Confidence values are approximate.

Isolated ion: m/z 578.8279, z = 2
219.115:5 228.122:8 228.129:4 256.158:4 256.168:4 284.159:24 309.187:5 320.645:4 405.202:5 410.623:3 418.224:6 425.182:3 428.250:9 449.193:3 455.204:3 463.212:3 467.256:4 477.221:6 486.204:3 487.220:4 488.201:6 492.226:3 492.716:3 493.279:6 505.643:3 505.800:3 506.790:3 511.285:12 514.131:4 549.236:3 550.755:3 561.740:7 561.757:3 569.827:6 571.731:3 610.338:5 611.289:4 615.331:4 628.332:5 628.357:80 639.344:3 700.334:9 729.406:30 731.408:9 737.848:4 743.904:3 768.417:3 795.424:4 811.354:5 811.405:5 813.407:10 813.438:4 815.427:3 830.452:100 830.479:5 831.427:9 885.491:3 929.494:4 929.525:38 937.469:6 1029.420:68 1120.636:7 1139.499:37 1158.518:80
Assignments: 418.224 [y3 +GWR]; 628.357 [y5 +PI]; 729.406 [y6 +T]; 830.452 [y7 +T]; 929.525 [y8 +V]; 428.250 [b5]; 511.285 [b6-H2O]; 569.827 [prec-H2O(2+)]; 256.168 [int(GVV)]
Proposed peptide: AGVVTTPIGWR (99%)
Modifications: none; Chemical formula: C53H85N15O14; Calculated monoisotopic mass: 1155.6400 Da; Mass error: +1.0 ppm; Matched intensity: 39%; Species: Caulobacter vibrioides

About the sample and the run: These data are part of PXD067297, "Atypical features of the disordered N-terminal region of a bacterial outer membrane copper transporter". Derived from Caulobacter vibrioides NA1000. Peptides were generated by digestion with trypsin. For these measurements the instrument was timsTOF Pro.